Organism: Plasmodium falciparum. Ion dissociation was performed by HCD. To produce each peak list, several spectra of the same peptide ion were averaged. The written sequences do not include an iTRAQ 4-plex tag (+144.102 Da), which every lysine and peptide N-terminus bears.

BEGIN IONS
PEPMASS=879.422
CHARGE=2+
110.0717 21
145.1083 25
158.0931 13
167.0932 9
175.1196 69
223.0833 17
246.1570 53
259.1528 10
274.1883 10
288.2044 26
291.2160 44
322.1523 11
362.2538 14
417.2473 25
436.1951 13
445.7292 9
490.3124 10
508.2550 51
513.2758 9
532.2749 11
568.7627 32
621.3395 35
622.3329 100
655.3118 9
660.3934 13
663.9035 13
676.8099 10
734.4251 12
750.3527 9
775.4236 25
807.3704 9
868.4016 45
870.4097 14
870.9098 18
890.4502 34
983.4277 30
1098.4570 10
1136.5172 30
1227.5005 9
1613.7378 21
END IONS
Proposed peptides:
1. NKEDDMDFSNVR (prob. 0.99)
Calculated mass: 1756.8294 Da | Matched intensity: 53% | Protein: Uncharacterized protein PF3D7_1120000 (PF11_0207, Q8IIG7) | Order not shown by the fragments: M6-D7, F8-N10
Ions assigned:
622.33 → y5
175.12 → y1
868.40 → y7
890.45 → b5
568.76 → b7^2+
983.43 → y8
1136.52 → b7
775.42 → b4
145.11 → tag ion
870.91 → precursor-17^2+
660.39 → b3
158.09 → y1-17
1098.46 → y9
259.15 → b1
274.19 → y2
676.81 → b9-18^2+
750.35 → y11^2+
1227.50 → y10